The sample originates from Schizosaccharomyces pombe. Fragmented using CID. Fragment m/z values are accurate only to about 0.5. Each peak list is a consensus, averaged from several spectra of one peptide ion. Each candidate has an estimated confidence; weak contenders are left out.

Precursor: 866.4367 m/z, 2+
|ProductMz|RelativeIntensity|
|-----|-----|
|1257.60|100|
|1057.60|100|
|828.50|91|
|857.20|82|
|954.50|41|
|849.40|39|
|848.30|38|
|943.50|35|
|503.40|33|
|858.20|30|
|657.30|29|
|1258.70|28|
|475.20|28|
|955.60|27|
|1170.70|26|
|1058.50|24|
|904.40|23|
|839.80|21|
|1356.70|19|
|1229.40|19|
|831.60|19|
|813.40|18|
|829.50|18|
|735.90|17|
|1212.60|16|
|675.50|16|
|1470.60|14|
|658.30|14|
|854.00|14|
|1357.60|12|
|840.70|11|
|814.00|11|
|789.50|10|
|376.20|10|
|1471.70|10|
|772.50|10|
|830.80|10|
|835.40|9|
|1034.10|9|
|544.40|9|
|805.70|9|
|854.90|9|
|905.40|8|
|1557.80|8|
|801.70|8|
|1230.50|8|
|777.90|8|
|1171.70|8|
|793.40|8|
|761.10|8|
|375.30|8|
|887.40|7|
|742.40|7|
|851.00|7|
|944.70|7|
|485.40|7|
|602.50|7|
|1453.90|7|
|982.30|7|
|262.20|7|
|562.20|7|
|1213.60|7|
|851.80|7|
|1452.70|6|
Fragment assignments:
1257.60 → y11
1057.60 → y9
828.50 → y7
857.20 → precursor-H2O++
943.50 → y8
503.40 → y4
657.30 → b6-H2O
1258.70 → y11 isotope
475.20 → b4
1170.70 → y10
1058.50 → y9 isotope
904.40 → b8
1356.70 → y12
829.50 → y7 isotope
735.90 → y13++
1212.60 → b11-NH3
675.50 → b6
1470.60 → b13 or y13
789.50 → b7
376.20 → b3
544.40 → b5-H2O
905.40 → b8 isotope
1557.80 → b14
1171.70 → y10 isotope
375.30 → y3
887.40 → b8-NH3
485.40 → y4-H2O
602.50 → y5
562.20 → b5
1213.60 → b11-NH3 isotope
Peptide: NFNVSINDPEVQLSR
Assignment confidence: 99%
Molecular formula: C74H118N22O26 | Backbone bonds with an ion: 11 of 14 | From protein: Mitosis inducer protein kinase cdr2 (cdr2, P87050) | Residues: 458-472 | Protein's organism: Schizosaccharomyces pombe | Stretches of unproven order: N1-F2, P9-E10, L13-S14